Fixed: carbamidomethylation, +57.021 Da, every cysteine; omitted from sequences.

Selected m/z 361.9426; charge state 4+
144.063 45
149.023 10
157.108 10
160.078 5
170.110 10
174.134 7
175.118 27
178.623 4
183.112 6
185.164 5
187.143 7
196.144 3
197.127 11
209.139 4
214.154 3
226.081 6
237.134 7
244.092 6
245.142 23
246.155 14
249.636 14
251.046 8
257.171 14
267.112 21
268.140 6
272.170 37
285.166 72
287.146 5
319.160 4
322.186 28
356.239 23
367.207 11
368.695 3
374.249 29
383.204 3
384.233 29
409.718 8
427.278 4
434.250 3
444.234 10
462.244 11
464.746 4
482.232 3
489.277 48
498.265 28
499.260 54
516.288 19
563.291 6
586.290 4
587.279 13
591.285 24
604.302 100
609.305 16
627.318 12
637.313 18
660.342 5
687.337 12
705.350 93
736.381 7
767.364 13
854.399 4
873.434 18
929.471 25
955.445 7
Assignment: RQVDQLTN(+0.98)DKAR [almost certain]
Formula: C58H101N21O22
Calculated monoisotopic mass: 1443.7430 Da
Cleavages seen: 10 of 11
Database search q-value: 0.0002
Measured neutral mass: 1443.741 Da
Labelled peaks:
144.063 45 none
149.023 10 none
157.108 10 y1-H2O
160.078 5 none
170.110 10 none
174.134 7 none
175.118 27 y1
178.623 4 none
183.112 6 none
185.164 5 none
187.143 7 none
196.144 3 none
197.127 11 none
209.139 4 none
214.154 3 none
226.081 6 none
237.134 7 none
244.092 6 int(DQ)
245.142 23 y4++
246.155 14 y2
249.636 14 none
251.046 8 none
257.171 14 a2
267.112 21 none
268.140 6 b2-NH3
272.170 37 none
285.166 72 b2
287.146 5 none
319.160 4 none
322.186 28 none
356.239 23 a3
367.207 11 b3-NH3
368.695 3 none
374.249 29 y3
383.204 3 none
384.233 29 b3
409.718 8 y7++
427.278 4 none
434.250 3 none
444.234 10 none
462.244 11 none
464.746 4 y8-H2O++
482.232 3 b4-NH3
489.277 48 y4
498.265 28 none
499.260 54 b4
516.288 19 none
563.291 6 none
586.290 4 y5-H2O
587.279 13 y5-NH3
591.285 24 none
604.302 100 y5
609.305 16 b5-H2O
627.318 12 b5
637.313 18 none
660.342 5 none
687.337 12 y6-H2O
705.350 93 y6
736.381 7 none
767.364 13 none
854.399 4 none
873.434 18 none
929.471 25 y8-NH3
955.445 7 none

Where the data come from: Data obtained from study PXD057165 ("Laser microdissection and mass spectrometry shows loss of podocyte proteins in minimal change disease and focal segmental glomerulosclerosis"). Organism of origin: Homo sapiens. The digestion used trypsin. Measured on Q Exactive.